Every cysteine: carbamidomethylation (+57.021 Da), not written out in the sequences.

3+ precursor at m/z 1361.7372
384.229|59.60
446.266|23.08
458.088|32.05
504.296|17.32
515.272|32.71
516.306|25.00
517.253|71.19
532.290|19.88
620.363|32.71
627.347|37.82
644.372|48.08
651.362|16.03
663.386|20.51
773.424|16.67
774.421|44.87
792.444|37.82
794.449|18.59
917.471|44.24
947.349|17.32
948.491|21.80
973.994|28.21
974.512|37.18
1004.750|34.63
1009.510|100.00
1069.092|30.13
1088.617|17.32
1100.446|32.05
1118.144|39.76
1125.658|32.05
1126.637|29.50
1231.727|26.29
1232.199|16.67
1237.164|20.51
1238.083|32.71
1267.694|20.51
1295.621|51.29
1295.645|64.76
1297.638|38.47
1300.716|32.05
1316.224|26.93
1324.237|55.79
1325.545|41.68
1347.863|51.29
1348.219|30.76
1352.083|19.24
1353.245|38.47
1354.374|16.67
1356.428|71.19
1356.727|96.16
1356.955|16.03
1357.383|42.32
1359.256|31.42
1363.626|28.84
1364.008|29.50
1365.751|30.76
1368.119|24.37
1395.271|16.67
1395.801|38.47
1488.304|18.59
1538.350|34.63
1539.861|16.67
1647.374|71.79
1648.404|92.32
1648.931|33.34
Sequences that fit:
  QGVVFIFPGGPGGLASKPSQVLLPLWAAGQTPDFFGSALR - 0.60
Observed mass: 4082.190 Da
Marked peaks:
384.229|59.60 b4
446.266|23.08 y4
458.088|32.05 unassigned
504.296|17.32 unassigned
515.272|32.71 unassigned
516.306|25.00 unassigned
517.253|71.19 unassigned
532.290|19.88 unassigned
620.363|32.71 unassigned
627.347|37.82 b6-NH3
644.372|48.08 b6
651.362|16.03 unassigned
663.386|20.51 unassigned
773.424|16.67 b7-H2O
774.421|44.87 b7-NH3
792.444|37.82 unassigned
794.449|18.59 unassigned
917.471|44.24 y17++
947.349|17.32 unassigned
948.491|21.80 unassigned
973.994|28.21 y18++
974.512|37.18 unassigned
1004.750|34.63 unassigned
1009.510|100.00 y9
1069.092|30.13 b22++
1088.617|17.32 unassigned
1100.446|32.05 unassigned
1118.144|39.76 unassigned
1125.658|32.05 b23++
1126.637|29.50 unassigned
1231.727|26.29 unassigned
1232.199|16.67 unassigned
1237.164|20.51 unassigned
1238.083|32.71 unassigned
1267.694|20.51 unassigned
1295.621|51.29 unassigned
1295.645|64.76 y12
1297.638|38.47 unassigned
1300.716|32.05 unassigned
1316.224|26.93 unassigned
1324.237|55.79 unassigned
1325.545|41.68 unassigned
1347.863|51.29 unassigned
1348.219|30.76 unassigned
1352.083|19.24 unassigned
1353.245|38.47 unassigned
1354.374|16.67 unassigned
1356.428|71.19 unassigned
1356.727|96.16 unassigned
1356.955|16.03 unassigned
1357.383|42.32 unassigned
1359.256|31.42 b27++
1363.626|28.84 unassigned
1364.008|29.50 unassigned
1365.751|30.76 unassigned
1368.119|24.37 unassigned
1395.271|16.67 unassigned
1395.801|38.47 unassigned
1488.304|18.59 unassigned
1538.350|34.63 unassigned
1539.861|16.67 unassigned
1647.374|71.79 unassigned
1648.404|92.32 unassigned
1648.931|33.34 unassigned

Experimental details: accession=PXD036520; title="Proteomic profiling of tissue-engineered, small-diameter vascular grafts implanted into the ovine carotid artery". Organism of origin: Ovis aries. Proteomic profiling of biodegradable small-diameter tissue-engineered vascular grafts explanted from the sheep carotid artery after long-term implantation, to find molecular signatures of graft remodelling or failure. Grafts are compared with intact contralateral carotid arteries from the same animals. Proteins were subjected to digestion with trypsin. Measured on timsTOF Pro.